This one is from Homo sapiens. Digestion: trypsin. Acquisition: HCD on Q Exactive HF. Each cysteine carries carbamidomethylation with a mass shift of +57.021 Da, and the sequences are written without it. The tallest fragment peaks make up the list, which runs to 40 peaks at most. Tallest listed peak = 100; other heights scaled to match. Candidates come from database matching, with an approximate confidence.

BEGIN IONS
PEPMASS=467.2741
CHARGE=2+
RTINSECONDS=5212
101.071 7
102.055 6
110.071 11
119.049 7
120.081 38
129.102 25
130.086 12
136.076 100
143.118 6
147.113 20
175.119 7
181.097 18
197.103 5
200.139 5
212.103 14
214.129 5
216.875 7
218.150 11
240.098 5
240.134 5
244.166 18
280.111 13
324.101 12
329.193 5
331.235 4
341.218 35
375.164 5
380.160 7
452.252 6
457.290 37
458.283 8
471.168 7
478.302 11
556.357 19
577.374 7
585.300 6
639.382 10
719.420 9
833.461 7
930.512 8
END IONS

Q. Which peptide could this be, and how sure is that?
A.
#1 QEVVFLAK	99%

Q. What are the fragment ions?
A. y1 at 147.11 | y2 at 218.15 | y3 at 331.24 | y4 at 478.30 | y5 at 577.37 | y1-H2O at 129.10 | y1-NH3 at 130.09 | y2-H2O at 200.14 | b2-H2O at 240.10 | b5-H2O at 585.30 | a1 at 101.07 | imm(E) at 102.06 | imm(F) at 120.08
Further peaks fit a co-eluting peptide: YCFPNYVGRPK [z=3] - y2 at 244.17 | b2 at 324.10 | y4 at 457.29 | b3 at 471.17 | y5 at 556.36 | y6 at 719.42 | y7 at 833.46 | y8 at 930.51